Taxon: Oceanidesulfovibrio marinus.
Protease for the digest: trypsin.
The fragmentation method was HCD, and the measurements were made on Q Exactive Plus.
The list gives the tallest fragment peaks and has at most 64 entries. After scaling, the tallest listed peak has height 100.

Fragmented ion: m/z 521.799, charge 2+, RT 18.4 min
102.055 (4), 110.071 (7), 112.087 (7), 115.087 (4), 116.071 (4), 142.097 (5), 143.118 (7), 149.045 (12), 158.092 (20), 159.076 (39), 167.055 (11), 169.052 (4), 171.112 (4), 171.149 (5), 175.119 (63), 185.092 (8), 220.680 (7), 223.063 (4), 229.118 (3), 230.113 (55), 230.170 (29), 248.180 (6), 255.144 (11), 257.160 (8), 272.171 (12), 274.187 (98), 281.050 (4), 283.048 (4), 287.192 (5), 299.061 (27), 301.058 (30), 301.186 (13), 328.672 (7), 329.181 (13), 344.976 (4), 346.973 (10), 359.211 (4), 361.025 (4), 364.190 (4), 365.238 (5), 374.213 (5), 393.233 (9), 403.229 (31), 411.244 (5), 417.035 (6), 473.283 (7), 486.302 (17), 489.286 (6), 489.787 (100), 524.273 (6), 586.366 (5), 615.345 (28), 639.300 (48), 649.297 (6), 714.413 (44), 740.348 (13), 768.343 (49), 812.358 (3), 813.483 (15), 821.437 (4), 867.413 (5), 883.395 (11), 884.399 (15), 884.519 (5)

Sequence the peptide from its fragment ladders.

The precursor at m/z 521.799, charge 2+, has a neutral mass of 1041.583 Da.

We read the y series from the C-terminus, starting from water plus a proton (19.018):
y1 175.119: +156.101 = R
y2 272.171: +97.052 = P
y4 486.302: +214.131 = a gap that fits L/I + T (order open)
y5 615.345: +129.043 = E
y6 714.413: +99.068 = V
y7 813.483: +99.070 = V
y8 884.519: +71.036 = A
Final y -> MH+: 158.07 = a gap that fits A + S, or G + T (order open)

b series, read from the N-terminus, starting from a proton (1.007):
b2 159.076: +158.069 = a gap that fits A + S, or G + T (order open)
b3 230.113: +71.037 = A
b4 329.181: +99.068 = V

What the steps support is {158.069}AVVE{214.131}PR; they leave the rest open.

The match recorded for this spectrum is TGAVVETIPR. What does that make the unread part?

The gap of 158.069 is TG, calculated 158.069.
The gap of 214.131 is TI, calculated 214.132.
The whole peptide comes to 1041.582 Da, against 1041.583 measured.

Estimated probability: 0.99
Fragment ions:
ion	m/z
imm(E)	102.055
imm(R-NH3)	112.087
y1-NH3	158.092
b2	159.076
y1	175.119
b3	230.113
y2-NH3	255.144
y2	272.171
a4	301.186
b4	329.181
y4	486.302
y5	615.345
y6	714.413
y7	813.483
y8	884.519